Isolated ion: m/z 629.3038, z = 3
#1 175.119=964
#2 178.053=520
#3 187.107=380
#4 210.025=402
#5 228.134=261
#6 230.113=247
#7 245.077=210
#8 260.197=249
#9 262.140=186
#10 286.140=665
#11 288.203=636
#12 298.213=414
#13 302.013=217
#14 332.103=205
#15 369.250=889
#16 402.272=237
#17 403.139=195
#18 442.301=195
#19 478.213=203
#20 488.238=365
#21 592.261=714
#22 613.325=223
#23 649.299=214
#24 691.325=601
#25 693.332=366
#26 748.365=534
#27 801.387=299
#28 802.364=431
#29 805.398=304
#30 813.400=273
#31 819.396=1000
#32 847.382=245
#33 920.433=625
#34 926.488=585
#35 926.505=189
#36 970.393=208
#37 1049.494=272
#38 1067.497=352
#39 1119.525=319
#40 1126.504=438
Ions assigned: 262.14 -> y2, 478.21 -> y4, 592.26 -> y5, 649.30 -> b5, 691.33 -> y6, 748.37 -> b6, 801.39 -> b7-H2O, 819.40 -> b7, 920.43 -> y8, 1067.50 -> y9
Peptide matches:
#1 (cam)-KTC(cam)TTVAFTQVNSEDK - leaning, 70%
Observed mass: 1884.890 Da

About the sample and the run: Sample from Mus musculus. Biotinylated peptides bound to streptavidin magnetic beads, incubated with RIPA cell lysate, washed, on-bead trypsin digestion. The digesting enzyme was trypsin. Data were collected on Orbitrap Fusion Lumos. Multiply charged fragments may be listed at their singly charged m/z, since the data were charge-deconvoluted.